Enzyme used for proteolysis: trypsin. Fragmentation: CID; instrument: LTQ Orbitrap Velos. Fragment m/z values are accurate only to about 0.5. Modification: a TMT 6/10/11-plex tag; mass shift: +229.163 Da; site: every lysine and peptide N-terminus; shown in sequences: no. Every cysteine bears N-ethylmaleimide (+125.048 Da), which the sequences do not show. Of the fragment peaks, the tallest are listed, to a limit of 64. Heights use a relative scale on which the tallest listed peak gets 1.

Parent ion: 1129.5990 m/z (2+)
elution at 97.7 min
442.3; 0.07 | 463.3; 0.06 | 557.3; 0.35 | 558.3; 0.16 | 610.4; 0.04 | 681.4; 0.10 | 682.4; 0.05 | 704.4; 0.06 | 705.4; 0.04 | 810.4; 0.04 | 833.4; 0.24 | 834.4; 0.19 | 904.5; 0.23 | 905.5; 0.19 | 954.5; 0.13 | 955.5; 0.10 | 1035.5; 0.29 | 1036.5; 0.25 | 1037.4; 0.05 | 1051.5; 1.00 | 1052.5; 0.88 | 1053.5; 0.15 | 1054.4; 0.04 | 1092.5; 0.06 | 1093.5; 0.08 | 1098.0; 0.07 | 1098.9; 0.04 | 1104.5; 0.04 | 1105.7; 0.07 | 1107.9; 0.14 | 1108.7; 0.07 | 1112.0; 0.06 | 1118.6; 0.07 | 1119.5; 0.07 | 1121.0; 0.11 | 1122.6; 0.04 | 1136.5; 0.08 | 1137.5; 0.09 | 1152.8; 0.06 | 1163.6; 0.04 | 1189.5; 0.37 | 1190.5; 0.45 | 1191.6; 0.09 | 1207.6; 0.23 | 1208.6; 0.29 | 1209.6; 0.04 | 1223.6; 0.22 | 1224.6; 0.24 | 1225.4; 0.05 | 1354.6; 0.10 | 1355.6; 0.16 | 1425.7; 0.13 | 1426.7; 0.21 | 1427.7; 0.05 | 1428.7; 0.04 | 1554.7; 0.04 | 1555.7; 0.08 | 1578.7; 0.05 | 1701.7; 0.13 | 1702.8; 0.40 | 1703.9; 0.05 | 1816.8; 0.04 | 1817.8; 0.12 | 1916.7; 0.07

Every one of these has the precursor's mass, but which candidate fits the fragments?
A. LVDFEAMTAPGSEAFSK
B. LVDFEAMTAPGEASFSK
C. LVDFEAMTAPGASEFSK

Answer: A (LVDFEAMTAPGSEAFSK). Series b and y, matched ions: 21 for A, 19 for B and 19 for C.

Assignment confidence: near certain, 99%
Fragment annotation:
- b2, 442.3
- y2, 463.3
- b3, 557.3
- b3 iso1, 558.3
- y3, 610.4
- y4, 681.4
- y4 iso1, 682.4
- b4, 704.4
- y5, 810.4
- b5, 833.4
- b6, 904.5
- y7, 954.5
- b7, 1035.5
- y8, 1051.5
- y9-H2O, 1104.5
- b8-H2O, 1118.6
- b8-NH3, 1119.5
- y9, 1122.6
- b8, 1136.5
- b9-H2O, 1189.5
- b9, 1207.6
- y10, 1223.6
- y11, 1354.6
- y12, 1425.7
- y13, 1554.7
- y14, 1701.7
- y15, 1816.8